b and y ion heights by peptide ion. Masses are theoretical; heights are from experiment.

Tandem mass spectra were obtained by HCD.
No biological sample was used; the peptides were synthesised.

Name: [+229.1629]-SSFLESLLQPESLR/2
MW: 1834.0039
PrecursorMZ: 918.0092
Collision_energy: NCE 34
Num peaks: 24
175.119 649 y1+
288.203 90 y2+
317.202 549 b1+
375.235 669 y3+
404.234 529 b2+
551.303 619 b3+
601.330 999 y5+
664.387 579 b4+
729.389 340 y6+
793.429 769 b5+
842.473 390 y7+
880.461 529 b6+
955.557 190 y8+
993.545 599 b7+
1042.589 619 y9+
1106.630 629 b8+
1171.632 480 y10+
1234.688 739 b9+
1284.716 350 y11+
1431.784 210 y12+
1460.783 90 b11+
1518.816 260 y13+
1547.815 30 b12+
1660.900 60 b13+

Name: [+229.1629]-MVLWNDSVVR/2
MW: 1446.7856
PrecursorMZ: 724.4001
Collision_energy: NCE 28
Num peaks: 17
175.119 270 y1+
274.187 20 y2+
361.211 280 b1+
373.256 20 y3+
460.279 999 b2+
494.764 40 y8++
573.363 220 b3+
575.315 30 y5+
689.358 70 y6+
759.443 90 b4+
873.485 40 b5+
875.437 140 y7+
988.512 579 b6+
1075.544 60 b7+
1087.589 170 y9+
1174.613 90 b8+
1273.681 100 b9+

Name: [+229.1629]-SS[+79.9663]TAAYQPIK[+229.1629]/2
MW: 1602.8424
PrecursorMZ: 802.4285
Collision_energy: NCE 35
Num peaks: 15
317.202 240 b1+
376.276 769 y1+
484.201 50 b2+
489.360 70 y2+
585.248 20 b3+
586.413 999 y3+
656.285 70 b4+
714.471 100 y4+
727.323 100 b5+
877.534 90 y5+
890.386 50 b6+
948.572 60 y6+
1018.444 60 b7+
1019.609 30 y7+
1120.656 40 y8+

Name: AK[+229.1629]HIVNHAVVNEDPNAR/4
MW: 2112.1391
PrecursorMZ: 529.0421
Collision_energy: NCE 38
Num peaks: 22
175.119 450 y1+
229.130 100 y4++
246.156 80 y2+
283.684 30 b3++
340.226 30 b4++
343.877 160 b7+++
360.199 90 y3+
367.556 60 b8+++
389.760 20 b5++
429.302 100 b2+
446.782 70 b6++
457.252 999 y4+
515.311 470 b7++
550.830 340 b8++
572.279 70 y5+
585.323 20 b14+++
600.364 70 b9++
701.321 70 y6+
778.514 50 b5+
815.364 120 y7+
892.557 40 b6+
914.433 60 y8+

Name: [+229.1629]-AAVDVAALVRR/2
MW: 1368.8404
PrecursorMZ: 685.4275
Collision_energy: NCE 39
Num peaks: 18
175.119 999 y1+
301.207 450 b1+
331.220 20 y2+
372.244 390 b2+
392.761 10 y7++
430.288 20 y3+
471.313 150 b3+
543.373 10 y4+
586.340 849 b4+
685.408 559 b5+
756.445 370 b6+
784.515 110 y7+
827.482 430 b7+
899.542 20 y8+
940.567 130 b8+
998.611 10 y9+
1039.635 90 b9+
1069.648 30 y10+

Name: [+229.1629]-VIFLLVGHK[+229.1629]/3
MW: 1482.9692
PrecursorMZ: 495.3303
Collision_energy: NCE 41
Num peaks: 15
257.171 330 y2++
285.682 160 y3++
329.239 280 b1+
335.216 30 y4++
376.276 619 y1+
442.323 509 b2+
513.335 180 y2+
570.356 480 y3+
589.391 999 b3+
669.424 170 y4+
702.475 689 b4+
782.509 40 y5+
815.559 180 b5+
914.628 20 b6+
971.649 10 b7+